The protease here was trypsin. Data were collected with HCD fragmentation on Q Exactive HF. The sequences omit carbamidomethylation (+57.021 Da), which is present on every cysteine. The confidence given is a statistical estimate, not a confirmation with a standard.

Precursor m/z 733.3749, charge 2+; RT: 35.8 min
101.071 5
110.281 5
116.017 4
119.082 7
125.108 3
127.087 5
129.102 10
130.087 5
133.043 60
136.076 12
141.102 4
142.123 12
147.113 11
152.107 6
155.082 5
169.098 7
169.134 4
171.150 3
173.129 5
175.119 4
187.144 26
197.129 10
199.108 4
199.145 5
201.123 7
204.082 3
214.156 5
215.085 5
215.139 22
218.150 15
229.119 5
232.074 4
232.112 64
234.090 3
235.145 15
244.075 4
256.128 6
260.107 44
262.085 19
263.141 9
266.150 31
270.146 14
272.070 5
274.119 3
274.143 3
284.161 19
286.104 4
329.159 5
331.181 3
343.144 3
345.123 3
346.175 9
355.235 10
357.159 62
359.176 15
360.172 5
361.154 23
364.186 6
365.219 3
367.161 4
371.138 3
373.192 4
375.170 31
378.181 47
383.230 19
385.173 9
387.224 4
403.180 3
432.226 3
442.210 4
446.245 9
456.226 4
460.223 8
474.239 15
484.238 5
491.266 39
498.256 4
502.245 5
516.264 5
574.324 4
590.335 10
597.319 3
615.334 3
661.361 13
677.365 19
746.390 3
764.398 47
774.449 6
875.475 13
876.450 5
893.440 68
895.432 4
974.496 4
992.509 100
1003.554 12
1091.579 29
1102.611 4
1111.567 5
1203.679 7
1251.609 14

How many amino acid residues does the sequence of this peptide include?
It contains 13 residues.

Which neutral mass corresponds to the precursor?
By the relation M = (m/z − 1.00728) × 2, M is 1464.735 Da.

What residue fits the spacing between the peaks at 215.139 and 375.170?
Taking the difference yields 160.031, in agreement with cysteine (C) with carbamidomethylation, residue mass 160.031.

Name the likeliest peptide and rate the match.
LTCVVESSVLCAK
Conf.: almost certain, 99%

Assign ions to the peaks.
y1-H2O (129.102), y1-NH3 (130.087), immonium C(cam) (133.043), y1 (147.113), int. VV-CO (171.150), a2 (187.144), b2-H2O (197.129), int. VV (199.145), y2-NH3 (201.123), int. CA-CO (204.082), b2 (215.139), y2 (218.150), int. VE (229.119), int. CA (232.074), int. CV-CO (232.112), int. TC-CO (234.090), int. TC-H2O (244.075), int. CV (260.107), int. TC (262.085), b3-H2O (357.159), int. CVV (359.176), y3-H2O (360.172), y3-NH3 (361.154), int. VLC (373.192), b3 (375.170), y3 (378.181), int. SSVL (387.224), int. VESS (403.180), a4 (446.245), b4-H2O (456.226), int. TCVV (460.223), b4 (474.239), y4 (491.266), y5 (590.335), y6 (677.365), y7-H2O (746.390), y7 (764.398), y8 (893.440), y9-H2O (974.496), y9 (992.509), y10 (1091.579), y11 (1251.609)

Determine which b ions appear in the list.
b2, b3 and b4.